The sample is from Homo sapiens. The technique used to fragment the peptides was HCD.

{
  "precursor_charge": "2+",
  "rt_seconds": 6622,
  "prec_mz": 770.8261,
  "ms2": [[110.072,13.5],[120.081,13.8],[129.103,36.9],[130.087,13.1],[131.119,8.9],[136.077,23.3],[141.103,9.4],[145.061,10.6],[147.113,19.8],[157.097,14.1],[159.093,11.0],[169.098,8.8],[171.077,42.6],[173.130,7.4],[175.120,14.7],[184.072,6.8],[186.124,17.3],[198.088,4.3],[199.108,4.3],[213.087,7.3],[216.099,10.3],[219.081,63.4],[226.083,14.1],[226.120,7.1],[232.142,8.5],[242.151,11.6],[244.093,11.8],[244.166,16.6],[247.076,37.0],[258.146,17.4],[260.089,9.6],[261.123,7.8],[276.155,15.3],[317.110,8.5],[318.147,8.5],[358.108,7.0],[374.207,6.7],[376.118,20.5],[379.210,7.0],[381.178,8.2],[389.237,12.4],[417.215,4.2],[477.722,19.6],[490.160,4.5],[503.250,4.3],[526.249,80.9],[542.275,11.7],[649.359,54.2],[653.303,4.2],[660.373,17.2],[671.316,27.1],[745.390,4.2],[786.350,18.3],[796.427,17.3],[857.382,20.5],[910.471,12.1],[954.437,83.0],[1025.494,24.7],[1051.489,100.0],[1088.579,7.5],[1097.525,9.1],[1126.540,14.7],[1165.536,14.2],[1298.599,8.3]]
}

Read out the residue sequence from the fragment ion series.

Since the precursor at m/z 770.8261 has charge 2+, its neutral mass is 1539.638 Da.

y series, C-terminal residue first, counted from water plus a proton (19.018):
y1 175.120: +156.102 = R
y2 232.142: +57.022 = G
y3 379.210: +147.068 = F
y4 542.275: +163.065 = Y
y5 671.316: +129.041 = E
y6 786.350: +115.034 = D
y7 857.382: +71.032 = A
y8 954.437: +97.055 = P
y9 1051.489: +97.052 = P
y10 1165.536: +114.047 = N
Remaining mass between the last y ion and MH+: 375.11 = a gap, not read here

b series from the N-terminal end, starting value H+ (1.007):
b2 247.076: +246.069 = a mass that would fit D + M
b3 376.118: +129.042 = E
b4 490.160: +114.042 = N

That gives <gap 246.069>ENPPADEYFGR; these steps do not settle the rest.

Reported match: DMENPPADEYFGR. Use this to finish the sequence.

DM weighs 246.067, for the gap of 246.069.
Calculated mass 1539.630 Da; observed 1539.638 Da.

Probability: 99%
Interpreted peaks: 120.081 imm(F), 136.077 imm(Y), 141.103 internal PA-CO, 169.098 internal PA, 175.120 y1, 216.099 internal EN-CO, 219.081 a2, 226.083 internal EN-H2O, 232.142 y2, 244.093 internal EN, 247.076 b2, 358.108 b3-H2O, 376.118 b3, 379.210 y3, 381.178 internal PPAD, 477.722 y8++, 490.160 b4, 526.249 y9++, 542.275 y4, 653.303 y5-H2O, 671.316 y5, 786.350 y6, 857.382 y7, 954.437 y8, 1051.489 y9, 1165.536 y10